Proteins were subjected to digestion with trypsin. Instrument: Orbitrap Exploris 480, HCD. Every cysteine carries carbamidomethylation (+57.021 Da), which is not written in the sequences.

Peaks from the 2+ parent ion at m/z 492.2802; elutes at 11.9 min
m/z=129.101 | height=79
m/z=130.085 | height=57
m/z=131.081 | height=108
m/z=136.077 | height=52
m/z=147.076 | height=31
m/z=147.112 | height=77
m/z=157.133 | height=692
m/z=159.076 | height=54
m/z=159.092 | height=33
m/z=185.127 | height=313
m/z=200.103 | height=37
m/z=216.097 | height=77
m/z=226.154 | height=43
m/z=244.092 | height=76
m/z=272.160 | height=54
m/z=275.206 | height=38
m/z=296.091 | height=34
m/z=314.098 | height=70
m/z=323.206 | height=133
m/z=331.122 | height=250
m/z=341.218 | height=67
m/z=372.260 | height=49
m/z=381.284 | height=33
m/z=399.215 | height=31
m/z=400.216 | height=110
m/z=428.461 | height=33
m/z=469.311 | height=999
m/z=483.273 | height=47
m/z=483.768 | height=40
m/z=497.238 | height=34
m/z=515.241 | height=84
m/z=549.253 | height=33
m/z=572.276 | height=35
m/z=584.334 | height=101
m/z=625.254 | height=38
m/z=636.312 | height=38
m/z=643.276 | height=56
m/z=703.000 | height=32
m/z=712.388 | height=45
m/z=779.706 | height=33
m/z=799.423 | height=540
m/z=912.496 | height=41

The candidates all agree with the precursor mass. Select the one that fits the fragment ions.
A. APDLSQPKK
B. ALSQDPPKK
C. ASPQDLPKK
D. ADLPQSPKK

The answer is B, ALSQDPPKK. Match counts for b and y ions: 3 for A, 11 for B, 4 for C and 3 for D.

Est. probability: 0.99
Matched peaks:
147.112: y1
275.206: y2
372.260: y3
469.311: y4
584.334: y5
712.388: y6
799.423: y7
912.496: y8
185.127: b2
272.160: b3
400.216: b4
515.241: b5
129.101: y1-H2O
130.085: y1-NH3
497.238: b5-H2O
157.133: a2
483.273: p-H2O++
483.768: p-NH3++
216.097: internal-SQ
226.154: internal-PK
244.092: internal-QD
323.206: internal-PPK
331.122: internal-SQD